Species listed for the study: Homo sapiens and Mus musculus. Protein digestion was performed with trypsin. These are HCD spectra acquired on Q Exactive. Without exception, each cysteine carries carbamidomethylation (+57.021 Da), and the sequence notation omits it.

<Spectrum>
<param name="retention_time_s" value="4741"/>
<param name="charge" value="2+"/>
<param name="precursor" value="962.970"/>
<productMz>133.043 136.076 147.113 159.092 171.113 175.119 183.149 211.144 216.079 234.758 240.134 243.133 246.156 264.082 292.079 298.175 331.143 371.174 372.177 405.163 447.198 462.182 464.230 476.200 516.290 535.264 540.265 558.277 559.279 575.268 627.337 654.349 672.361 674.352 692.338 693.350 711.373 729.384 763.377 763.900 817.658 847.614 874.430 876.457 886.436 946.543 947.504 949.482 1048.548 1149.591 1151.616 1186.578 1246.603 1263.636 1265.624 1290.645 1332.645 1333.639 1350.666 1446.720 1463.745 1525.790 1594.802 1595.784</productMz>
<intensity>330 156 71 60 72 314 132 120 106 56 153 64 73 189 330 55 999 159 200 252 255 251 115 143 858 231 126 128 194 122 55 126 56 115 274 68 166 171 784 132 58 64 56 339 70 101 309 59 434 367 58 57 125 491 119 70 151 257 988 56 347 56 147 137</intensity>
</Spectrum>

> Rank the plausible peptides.
  AVCMLSNTTAIVEAW[Dioxidation]AR (fairly confident, 90%)

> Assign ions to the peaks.
175.119 y1; 246.156 y2; 464.230 y3; 535.264 y4; 763.377 y6; 876.457 y7; 947.504 y8; 1048.548 y9; 1149.591 y10; 1263.636 y11; 1350.666 y12; 1463.745 y13; 1594.802 y14; 171.113 b2; 331.143 b3; 462.182 b4; 575.268 b5; 447.198 y3-NH3; 1246.603 y11-NH3; 1332.645 y12-H2O; 1333.639 y12-NH3; 1446.720 y13-NH3; 264.082 int CM-CO; 292.079 int CM; 405.163 int CML; 133.043 imm. C(cam); 159.092 imm. W